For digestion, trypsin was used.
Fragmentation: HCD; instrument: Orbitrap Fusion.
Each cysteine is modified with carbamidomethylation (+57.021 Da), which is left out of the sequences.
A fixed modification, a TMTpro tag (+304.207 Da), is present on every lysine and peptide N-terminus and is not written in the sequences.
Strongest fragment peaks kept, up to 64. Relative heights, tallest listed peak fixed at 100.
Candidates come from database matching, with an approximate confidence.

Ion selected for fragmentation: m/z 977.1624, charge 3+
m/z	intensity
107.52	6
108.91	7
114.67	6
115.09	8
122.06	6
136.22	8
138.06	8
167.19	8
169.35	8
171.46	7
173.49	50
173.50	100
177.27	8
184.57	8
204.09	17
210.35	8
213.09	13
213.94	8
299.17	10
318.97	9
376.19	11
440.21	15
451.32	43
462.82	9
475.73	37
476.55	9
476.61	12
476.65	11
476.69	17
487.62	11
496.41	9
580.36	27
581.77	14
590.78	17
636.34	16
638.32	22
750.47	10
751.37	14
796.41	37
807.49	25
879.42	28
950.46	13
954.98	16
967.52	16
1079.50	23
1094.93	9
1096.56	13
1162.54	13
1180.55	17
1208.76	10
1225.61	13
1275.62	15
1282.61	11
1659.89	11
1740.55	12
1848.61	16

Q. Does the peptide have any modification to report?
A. No, none.

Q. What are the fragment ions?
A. int. IAN (299.17) | y1 (451.32) | y2 (580.36) | b3 (636.34) | y4 (750.47) | b4 (751.37) | y5 (807.49) | b5 (879.42) | b6 (950.46) | y6 (967.52) | b7 (1079.50) | y7 (1096.56) | b8-18 (1162.54) | b8 (1180.55) | y8 (1225.61) | b9-18 (1275.62)

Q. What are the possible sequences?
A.
  MAEDQAETIANLIEECGGLEK (0.99)

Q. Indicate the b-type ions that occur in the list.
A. b3, b4, b5, b6, b7 and b8.

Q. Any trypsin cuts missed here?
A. No missed sites.

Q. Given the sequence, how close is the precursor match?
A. The theoretical m/z is 977.1641, which gives an error of -1.8 ppm.

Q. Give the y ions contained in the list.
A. y1, y2, y4, y5, y6, y7 and y8.